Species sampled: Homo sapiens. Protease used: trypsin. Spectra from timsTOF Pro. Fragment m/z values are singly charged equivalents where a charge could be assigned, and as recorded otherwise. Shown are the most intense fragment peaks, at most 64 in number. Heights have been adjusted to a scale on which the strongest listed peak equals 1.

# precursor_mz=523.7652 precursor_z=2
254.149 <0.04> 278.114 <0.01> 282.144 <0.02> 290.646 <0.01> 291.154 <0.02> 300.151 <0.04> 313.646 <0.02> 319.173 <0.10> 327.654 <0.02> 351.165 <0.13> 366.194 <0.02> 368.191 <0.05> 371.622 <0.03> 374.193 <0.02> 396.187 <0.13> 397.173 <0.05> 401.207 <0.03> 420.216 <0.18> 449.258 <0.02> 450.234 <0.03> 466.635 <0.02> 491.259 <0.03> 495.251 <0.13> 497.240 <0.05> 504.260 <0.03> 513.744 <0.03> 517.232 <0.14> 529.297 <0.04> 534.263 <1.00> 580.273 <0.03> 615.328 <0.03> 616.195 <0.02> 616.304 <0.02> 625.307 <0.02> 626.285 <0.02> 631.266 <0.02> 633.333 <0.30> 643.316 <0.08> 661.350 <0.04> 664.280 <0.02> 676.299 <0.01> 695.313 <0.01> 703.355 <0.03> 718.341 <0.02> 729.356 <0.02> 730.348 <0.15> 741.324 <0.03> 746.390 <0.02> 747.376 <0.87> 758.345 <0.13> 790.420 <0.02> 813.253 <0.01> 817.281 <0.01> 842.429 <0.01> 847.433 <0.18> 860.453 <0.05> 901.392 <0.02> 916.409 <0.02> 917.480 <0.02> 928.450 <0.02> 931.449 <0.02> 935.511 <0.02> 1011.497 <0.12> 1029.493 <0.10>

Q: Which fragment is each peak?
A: y3 at 319.173, y4 at 420.216, y5 at 534.263, y6 at 633.333, y7 at 747.376, y7^2+ at 374.193, y8 at 860.453, y9 at 917.480, y5-NH3 at 517.232, y6-NH3 at 616.304, y7-NH3 at 730.348, y9-H2O^2+ at 450.234, b3-H2O at 282.144, b4-H2O at 396.187, b4-NH3 at 397.173, b5-H2O at 495.251

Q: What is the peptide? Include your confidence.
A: EGINVNTSGR - very high

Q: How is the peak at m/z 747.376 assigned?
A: You are looking at y7 at m/z 747.376, which corresponds to the last 7 residues (NVNTSGR), charge 1+.

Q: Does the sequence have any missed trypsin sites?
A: No site was missed.

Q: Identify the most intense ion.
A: The ion at m/z 534.263 is y5, corresponding to the last 5 residues (NTSGR), charge 1+.

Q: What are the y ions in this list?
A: y3, y4, y5, y6, y7, y8 and y9.